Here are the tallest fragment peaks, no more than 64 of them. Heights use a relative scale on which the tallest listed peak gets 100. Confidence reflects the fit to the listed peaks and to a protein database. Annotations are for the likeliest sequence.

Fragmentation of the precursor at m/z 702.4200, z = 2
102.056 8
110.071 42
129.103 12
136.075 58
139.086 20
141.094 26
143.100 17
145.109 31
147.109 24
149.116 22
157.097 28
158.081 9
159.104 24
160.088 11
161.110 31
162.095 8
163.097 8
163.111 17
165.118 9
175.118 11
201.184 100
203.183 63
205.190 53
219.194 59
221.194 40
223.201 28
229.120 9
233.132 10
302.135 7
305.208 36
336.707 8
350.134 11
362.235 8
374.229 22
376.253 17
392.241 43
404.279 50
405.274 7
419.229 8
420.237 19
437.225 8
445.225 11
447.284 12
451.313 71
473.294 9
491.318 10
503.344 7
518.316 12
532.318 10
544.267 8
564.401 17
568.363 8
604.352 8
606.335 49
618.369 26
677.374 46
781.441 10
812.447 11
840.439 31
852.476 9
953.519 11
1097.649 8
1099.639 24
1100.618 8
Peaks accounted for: 451.313 [y1 +K[iTRAQ8plex]]; 564.401 [y2 +L]; 392.241 [b1 +[iTRAQ8plex]-S]; 491.318 [b2 +V]; 606.335 [b3 +D]; 677.374 [b4 +A]; 840.439 [b5 +Y]; 953.519 [b6 +L]; 473.294 [b2-18]; 812.447 [a5]; 350.134 [int(DAY)]; 136.075 [immonium Y]
Interpretation: [iTRAQ8plex]-SVDAYLK[iTRAQ8plex]
Conf.: high, 95%
Could also be: none
Modified residues: an iTRAQ 8-plex tag on the N-terminus and an iTRAQ 8-plex tag on K7; Molecular formula: C50[13C]14H106N14[15N]2O18; Monoisotopic mass: 1402.8281 Da; Precursor mass error: -1.9 ppm; Explained intensity: 26%; Organism: Phaeodactylum tricornutum; Order not shown by the fragments: none

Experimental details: Origin (species): Phaeodactylum tricornutum. Experimental condition: material: cells. The peptides come from proteins digested with trypsin. MS used: LTQ Orbitrap Velos.